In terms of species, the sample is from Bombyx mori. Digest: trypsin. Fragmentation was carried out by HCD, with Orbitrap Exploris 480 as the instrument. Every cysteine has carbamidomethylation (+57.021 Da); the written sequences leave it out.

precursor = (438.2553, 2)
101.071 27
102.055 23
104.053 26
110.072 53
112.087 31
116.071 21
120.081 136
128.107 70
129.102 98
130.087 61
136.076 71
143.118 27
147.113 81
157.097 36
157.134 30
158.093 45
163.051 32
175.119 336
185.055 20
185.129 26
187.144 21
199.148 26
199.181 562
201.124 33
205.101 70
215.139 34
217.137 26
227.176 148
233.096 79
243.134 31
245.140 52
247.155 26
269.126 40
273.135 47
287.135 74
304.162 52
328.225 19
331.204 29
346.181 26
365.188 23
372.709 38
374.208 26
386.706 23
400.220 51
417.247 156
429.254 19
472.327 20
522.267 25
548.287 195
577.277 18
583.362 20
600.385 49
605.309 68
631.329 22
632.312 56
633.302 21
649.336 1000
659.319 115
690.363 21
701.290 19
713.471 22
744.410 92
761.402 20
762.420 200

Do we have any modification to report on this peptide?
Negative.

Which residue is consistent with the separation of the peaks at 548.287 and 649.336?
The match is threonine (T): gap 101.049, residue mass 101.048.

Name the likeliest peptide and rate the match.
* LLTMIER - 99%

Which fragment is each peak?
- 102.055: imm E
- 104.053: imm M
- 112.087: imm R-NH3
- 158.093: y(1)-NH3+
- 175.119: y(1)+
- 187.144: int LT-CO
- 199.181: a(2)+
- 205.101: int TM-CO
- 215.139: int LT
- 227.176: b(2)+
- 233.096: int TM
- 243.134: int IE
- 287.135: y(2)-NH3+
- 304.162: y(2)+
- 328.225: b(3)+
- 346.181: int LTM
- 372.709: y(6)-H2O++
- 400.220: y(3)-NH3+
- 417.247: y(3)+
- 429.254: precursor-H2O++
- 548.287: y(4)+
- 631.329: y(5)-H2O+
- 632.312: y(5)-NH3+
- 649.336: y(5)+
- 744.410: y(6)-H2O+
- 762.420: y(6)+

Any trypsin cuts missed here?
The peptide contains none.